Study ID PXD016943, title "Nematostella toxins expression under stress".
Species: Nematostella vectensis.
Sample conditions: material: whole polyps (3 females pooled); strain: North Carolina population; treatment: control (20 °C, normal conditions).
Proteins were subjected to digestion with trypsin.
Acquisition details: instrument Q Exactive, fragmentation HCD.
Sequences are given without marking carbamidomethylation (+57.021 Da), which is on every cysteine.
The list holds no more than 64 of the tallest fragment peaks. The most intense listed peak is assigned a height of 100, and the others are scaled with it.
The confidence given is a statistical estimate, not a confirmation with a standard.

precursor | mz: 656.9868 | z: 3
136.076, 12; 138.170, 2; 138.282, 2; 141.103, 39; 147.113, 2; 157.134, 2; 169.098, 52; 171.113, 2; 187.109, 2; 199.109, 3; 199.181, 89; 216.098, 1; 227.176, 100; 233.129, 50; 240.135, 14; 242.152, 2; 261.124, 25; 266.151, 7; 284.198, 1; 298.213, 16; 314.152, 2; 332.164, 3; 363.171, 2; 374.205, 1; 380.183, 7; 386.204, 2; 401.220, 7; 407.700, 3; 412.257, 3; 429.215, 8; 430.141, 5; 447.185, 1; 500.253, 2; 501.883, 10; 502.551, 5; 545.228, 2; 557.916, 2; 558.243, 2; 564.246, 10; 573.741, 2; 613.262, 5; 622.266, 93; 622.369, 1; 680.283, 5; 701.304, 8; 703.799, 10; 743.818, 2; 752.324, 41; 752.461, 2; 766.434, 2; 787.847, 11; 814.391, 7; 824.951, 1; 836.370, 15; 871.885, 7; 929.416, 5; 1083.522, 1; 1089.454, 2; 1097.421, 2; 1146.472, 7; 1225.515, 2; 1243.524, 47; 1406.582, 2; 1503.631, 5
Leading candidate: LLAPAPYPGCDLHCQEK
Confidence: very high, 99%
Formula: C86H133N23O26S2
Intensity explained: 91%
Backbone bonds with an ion: 13 of 16
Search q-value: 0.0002
Observed mass: 1967.939 Da
Residues the ladder does not order: C14-E16
Assigned peaks:
136.076, 12 <imm. Y>; 138.170, 2 <?>; 138.282, 2 <?>; 141.103, 39 <int AP-CO>; 147.113, 2 <y1>; 157.134, 2 <?>; 169.098, 52 <int AP>; 171.113, 2 <?>; 187.109, 2 <?>; 199.109, 3 <?>; 199.181, 89 <a2>; 216.098, 1 <?>; 227.176, 100 <b2>; 233.129, 50 <int PY-CO>; 240.135, 14 <int APA>; 242.152, 2 <?>; 261.124, 25 <int PY>; 266.151, 7 <int PAP>; 284.198, 1 <?>; 298.213, 16 <b3>; 314.152, 2 <?>; 332.164, 3 <int APY>; 363.171, 2 <?>; 374.205, 1 <?>; 380.183, 7 <?>; 386.204, 2 <y3-H2O>; 401.220, 7 <?>; 407.700, 3 <y6^2>; 412.257, 3 <?>; 429.215, 8 <int PAPY>; 430.141, 5 <int PGCD>; 447.185, 1 <?>; 500.253, 2 <?>; 501.883, 10 <?>; 502.551, 5 <?>; 545.228, 2 <y8^2>; 557.916, 2 <y14^3>; 558.243, 2 <?>; 564.246, 10 <y4>; 573.741, 2 <y9^2>; 613.262, 5 <y10-H2O^2>; 622.266, 93 <y10^2>; 622.369, 1 <?>; 680.283, 5 <int PGCDLH>; 701.304, 8 <y5>; 703.799, 10 <y11^2>; 743.818, 2 <y12-NH3^2>; 752.324, 41 <y12^2>; 752.461, 2 <?>; 766.434, 2 <?>; 787.847, 11 <y13^2>; 814.391, 7 <y6>; 824.951, 1 <?>; 836.370, 15 <y14^2>; 871.885, 7 <y15^2>; 929.416, 5 <y7>; 1083.522, 1 <?>; 1089.454, 2 <y8>; 1097.421, 2 <?>; 1146.472, 7 <y9>; 1225.515, 2 <y10-H2O>; 1243.524, 47 <y10>; 1406.582, 2 <y11>; 1503.631, 5 <y12>